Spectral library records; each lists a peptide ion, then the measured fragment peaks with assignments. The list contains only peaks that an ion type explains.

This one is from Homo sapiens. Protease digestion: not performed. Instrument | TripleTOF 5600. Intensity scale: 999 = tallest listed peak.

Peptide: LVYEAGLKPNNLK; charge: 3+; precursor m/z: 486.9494
```text
129.101|91 y1-H2O
130.086|22 y1-NH3
136.074|166 immonium Y
147.113|28 y1
185.165|421 a2
212.103|39 internal PN
213.157|226 b2
235.146|41 internal VY-CO
258.108|20 internal EAG
260.194|33 y2
263.135|21 internal VY
326.147|75 internal PNN
364.152|33 internal YEA
421.168|24 internal YEAG
442.268|23 y8^2
477.792|123 y9^2
542.310|73 y10^2
568.308|28 y5-NH3
585.341|217 y5
623.843|999 y11^2
624.336|162 y11^2 isotope
673.382|99 y12^2
713.426|51 y6
826.512|26 y7
883.540|41 y8
954.544|25 b9-NH3
954.566|51 y9
1065.598|26 y10-H2O
1083.645|69 y10
1345.722|174 y12
```
Conf.: confident

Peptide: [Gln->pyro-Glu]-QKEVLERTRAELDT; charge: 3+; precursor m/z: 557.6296
```text
102.053|87 y1-H2O
120.063|218 y1
217.079|65 y2-H2O
222.121|118 b2-H2O
235.094|72 y2
240.130|262 b2
351.167|106 b3-H2O
369.175|141 b3
468.243|60 b4
545.787|70 y9^2
602.322|176 y10^2
651.860|77 y11^2
662.359|59 b11^2
718.913|83 b12^2
1203.605|120 y10
1302.687|172 y11
1323.734|216 b11
1408.786|155 a12
1413.713|66 y12-H2O
1431.750|543 y12
1436.784|210 b12
1533.784|63 b13-H2O
1551.822|999 b13
```
Conf.: confident

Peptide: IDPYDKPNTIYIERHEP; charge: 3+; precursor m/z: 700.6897
```text
116.067|46 y1
136.075|46 immonium Y
201.120|83 a2
227.101|71 y2-H2O
229.115|87 b2
244.127|45 internal DK
295.139|40 internal PNT-H2O
313.152|58 internal PNT
376.151|134 internal DPY
382.187|47 y3
504.248|121 internal PYDK
521.238|34 y4-NH3
538.274|107 y4
667.311|128 y5
780.404|314 y6
851.461|19 b14-NH3^2
943.466|999 b8
992.999|22 b16^2
1044.522|35 b9
1056.570|127 y8
1157.612|92 b10
1253.634|163 y10-H2O
1271.653|118 y10
1350.693|27 y11-H2O
1351.724|28 y11-NH3
1368.705|917 y11
1496.803|262 y12
1611.823|218 y13
1756.885|388 y14-H2O
1774.883|211 y14
```
Conf.: confident